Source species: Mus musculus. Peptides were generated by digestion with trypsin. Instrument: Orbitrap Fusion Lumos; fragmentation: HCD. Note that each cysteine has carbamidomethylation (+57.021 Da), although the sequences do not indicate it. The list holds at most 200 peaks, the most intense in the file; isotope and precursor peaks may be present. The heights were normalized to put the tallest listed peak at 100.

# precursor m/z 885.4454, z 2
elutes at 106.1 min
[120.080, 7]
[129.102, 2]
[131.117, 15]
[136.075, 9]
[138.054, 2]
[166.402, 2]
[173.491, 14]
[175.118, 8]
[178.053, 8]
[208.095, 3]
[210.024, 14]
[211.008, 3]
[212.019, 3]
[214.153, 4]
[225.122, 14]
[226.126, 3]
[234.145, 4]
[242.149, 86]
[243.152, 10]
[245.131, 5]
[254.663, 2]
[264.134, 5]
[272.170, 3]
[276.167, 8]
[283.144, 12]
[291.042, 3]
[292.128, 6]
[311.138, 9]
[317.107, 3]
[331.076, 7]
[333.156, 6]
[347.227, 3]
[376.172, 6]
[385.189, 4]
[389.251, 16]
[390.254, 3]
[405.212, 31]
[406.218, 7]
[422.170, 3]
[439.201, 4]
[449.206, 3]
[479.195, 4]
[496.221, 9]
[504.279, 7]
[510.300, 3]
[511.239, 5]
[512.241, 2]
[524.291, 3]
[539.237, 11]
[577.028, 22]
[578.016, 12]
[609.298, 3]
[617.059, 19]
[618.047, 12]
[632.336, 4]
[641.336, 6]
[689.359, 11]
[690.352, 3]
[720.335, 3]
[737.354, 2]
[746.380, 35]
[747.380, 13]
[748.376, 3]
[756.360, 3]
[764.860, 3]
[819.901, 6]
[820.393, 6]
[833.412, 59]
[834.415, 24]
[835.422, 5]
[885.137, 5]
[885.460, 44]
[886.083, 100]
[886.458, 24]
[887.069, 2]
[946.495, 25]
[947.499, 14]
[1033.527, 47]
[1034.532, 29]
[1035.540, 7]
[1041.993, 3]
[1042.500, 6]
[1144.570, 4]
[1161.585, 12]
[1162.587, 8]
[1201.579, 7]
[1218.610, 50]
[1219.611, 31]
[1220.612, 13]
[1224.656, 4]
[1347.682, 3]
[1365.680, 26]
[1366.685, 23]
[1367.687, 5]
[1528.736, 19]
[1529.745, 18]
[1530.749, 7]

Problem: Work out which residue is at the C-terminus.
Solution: Arginine [R].

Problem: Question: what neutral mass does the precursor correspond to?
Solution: The value is 1768.876 Da, the product of (m/z − 1.00728) and 2.

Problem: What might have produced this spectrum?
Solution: {"IQYFGQSLSGGQDLTR": "99%"}

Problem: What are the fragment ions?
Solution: 175.118 [y1]; 276.167 [y2]; 389.251 [y3]; 504.279 [y4]; 632.336 [y5]; 689.359 [y6]; 746.380 [y7]; 833.412 [y8]; 946.495 [y9]; 1033.527 [y10]; 1161.585 [y11]; 1218.610 [y12]; 1365.680 [y13]; 1528.736 [y14]; 242.149 [b2]; 405.212 [b3]; 609.298 [b5]; 737.354 [b6]; 1144.570 [y11-NH3]; 1201.579 [y12-NH3]; 756.360 [y14-NH3++]; 819.901 [y15-H2O++]; 225.122 [b2-NH3]; 720.335 [b6-NH3]; 214.153 [a2]; 264.134 [internal QY-CO]; 283.144 [internal YF-CO]; 292.128 [internal QY]; 311.138 [internal YF]; 333.156 [internal FGQ]; 439.201 [internal QYF]; 496.221 [internal QYFG]; 120.080 [imm(F)]; 136.075 [imm(Y)]; 226.126 [b2-NH3 isotope]; 243.152 [b2 isotope]; 390.254 [y3 isotope]; 406.218 [b3 isotope]; 747.380 [y7 isotope]; 834.415 [y8 isotope]; 835.422 [y8 2nd isotope]; 947.499 [y9 isotope]; 1034.532 [y10 isotope]; 1035.540 [y10 2nd isotope]; 1162.587 [y11 isotope]; 1219.611 [y12 isotope]; 1220.612 [y12 2nd isotope]; 1366.685 [y13 isotope]; 1367.687 [y13 2nd isotope]; 1529.745 [y14 isotope]; 1530.749 [y14 2nd isotope]

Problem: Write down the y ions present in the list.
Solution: y1, y2, y3, y4, y5, y6, y7, y8, y9, y10, y11, y12, y13 and y14.

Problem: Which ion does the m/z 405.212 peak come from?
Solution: m/z 405.212 is due to b3, that is, the first 3 residues (IQY), charge 1+.

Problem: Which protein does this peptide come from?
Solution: Integrin alpha-X (Itgax, Q9QXH4), residues 582 to 597.

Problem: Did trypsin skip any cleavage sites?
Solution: There are none.